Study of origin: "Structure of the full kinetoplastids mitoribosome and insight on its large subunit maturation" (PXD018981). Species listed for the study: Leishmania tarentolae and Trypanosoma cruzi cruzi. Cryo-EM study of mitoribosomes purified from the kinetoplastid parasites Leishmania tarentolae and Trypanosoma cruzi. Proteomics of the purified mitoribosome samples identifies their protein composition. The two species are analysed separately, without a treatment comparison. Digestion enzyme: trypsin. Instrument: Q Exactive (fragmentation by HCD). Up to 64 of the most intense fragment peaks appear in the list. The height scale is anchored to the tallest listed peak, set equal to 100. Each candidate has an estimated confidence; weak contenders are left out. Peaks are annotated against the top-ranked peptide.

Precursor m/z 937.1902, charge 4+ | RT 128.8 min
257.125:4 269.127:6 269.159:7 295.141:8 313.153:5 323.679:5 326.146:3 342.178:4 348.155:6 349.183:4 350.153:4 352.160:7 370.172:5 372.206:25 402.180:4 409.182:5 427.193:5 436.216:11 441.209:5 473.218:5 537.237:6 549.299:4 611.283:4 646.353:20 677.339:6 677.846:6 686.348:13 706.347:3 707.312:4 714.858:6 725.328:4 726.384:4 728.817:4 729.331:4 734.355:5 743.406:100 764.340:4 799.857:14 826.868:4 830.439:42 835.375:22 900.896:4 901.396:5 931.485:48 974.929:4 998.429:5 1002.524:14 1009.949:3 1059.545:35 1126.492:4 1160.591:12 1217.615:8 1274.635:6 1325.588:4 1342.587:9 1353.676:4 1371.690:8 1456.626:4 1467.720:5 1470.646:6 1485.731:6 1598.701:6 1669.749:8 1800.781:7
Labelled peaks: 349.183 y3, 436.216 y4, 549.299 y5, 646.353 y6, 323.679 y6^2, 743.406 y7, 372.206 y7^2, 830.439 y8, 931.485 y9, 1002.524 y10, 1059.545 y11, 1160.591 y12, 1217.615 y13, 1274.635 y14, 1371.690 y15, 686.348 y15^2, 714.858 y16^2, 1485.731 y17, 402.180 b5, 473.218 b6, 729.331 b8, 1342.587 b13, 1470.646 b14, 1598.701 b15, 799.857 b15^2, 1669.749 b16, 835.375 b16^2, 1800.781 b17, 900.896 b17^2, 1009.949 b19^2, 726.384 y7-NH3, 1353.676 y15-H2O, 677.339 y15-H2O^2, 706.347 y16-NH3^2, 1467.720 y17-H2O, 826.868 b16-NH3^2, 257.125 QQ internal, 269.127 GGPG internal, 313.153 PGGT internal, 348.155 FAE internal, 350.153 AMF internal, 370.172 PGGTG internal, 441.209 PGGTGA internal, 677.846 y15-H2O^2+i, 901.396 b17^2+i
Peptide candidates:
#1 AAAMGAQQEAHFEQQAMFAELGGPGGTGATSPPLSSSR	99%
Calculated mass: 3744.7261 Da; Mass error: +1.5 ppm; Explained intensity: 85%; Cleavages seen: 24 of 37; Protein: Kinteoplast poly(A) polymerase complex 1 subunit (LtaPh_3228700, A0A640KPE5); Organism: Leishmania tarentolae; Residues the ladder does not order: A1-G5, E9-E13, F18-A19, E20-L21, S36-R38